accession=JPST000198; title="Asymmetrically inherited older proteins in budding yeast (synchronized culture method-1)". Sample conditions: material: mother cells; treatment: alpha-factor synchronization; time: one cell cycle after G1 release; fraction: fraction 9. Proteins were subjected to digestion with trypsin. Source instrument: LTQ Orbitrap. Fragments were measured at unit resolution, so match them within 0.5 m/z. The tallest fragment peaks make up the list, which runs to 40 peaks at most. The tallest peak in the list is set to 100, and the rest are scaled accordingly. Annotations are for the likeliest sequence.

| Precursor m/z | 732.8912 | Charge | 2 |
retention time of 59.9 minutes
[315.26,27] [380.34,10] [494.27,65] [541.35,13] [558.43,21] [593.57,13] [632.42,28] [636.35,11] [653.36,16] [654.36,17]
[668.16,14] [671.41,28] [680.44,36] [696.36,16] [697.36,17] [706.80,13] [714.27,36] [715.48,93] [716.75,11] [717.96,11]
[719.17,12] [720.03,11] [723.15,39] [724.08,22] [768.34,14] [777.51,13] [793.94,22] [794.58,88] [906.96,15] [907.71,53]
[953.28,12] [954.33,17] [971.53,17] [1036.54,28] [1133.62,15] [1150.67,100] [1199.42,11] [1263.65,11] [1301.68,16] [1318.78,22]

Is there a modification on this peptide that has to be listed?
Yep: a heavy SILAC label on K13.

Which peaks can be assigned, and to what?
380.34 (y3 +NLK(+6.02)); 494.27 (y4 +N); 593.57 (y5 +V); 680.44 (y6 +S); 794.58 (y7 +N); 907.71 (y8 +I); 1036.54 (y9 +E); 1150.67 (y10 +N); 1263.65 (y11 +I); 632.42 (y11++); 315.26 (b3 +NSI); 558.43 (b5 +NE); 671.41 (b6 +I); 971.53 (b9 +NSV); 1199.42 (b11 +NN); 777.51 (y7-NH3); 1133.62 (y10-NH3); 541.35 (b5-NH3); 653.36 (b6-H2O); 654.36 (b6-NH3); 768.34 (b7-NH3)

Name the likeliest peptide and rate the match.
NSINEINSVNNLK(+6.02) (very strong)

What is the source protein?
Protein SLM4 (SLM4, P38247), residues 58 to 70.

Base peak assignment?
The ion y10 accounts for m/z 1150.67: the last 10 residues (NEINSVNNLK), charge 1+.

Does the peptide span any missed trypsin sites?
Missed sites: 0.

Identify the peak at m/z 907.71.
For m/z 907.71, the assignment is y8: the last 8 residues (INSVNNLK), charge 1+.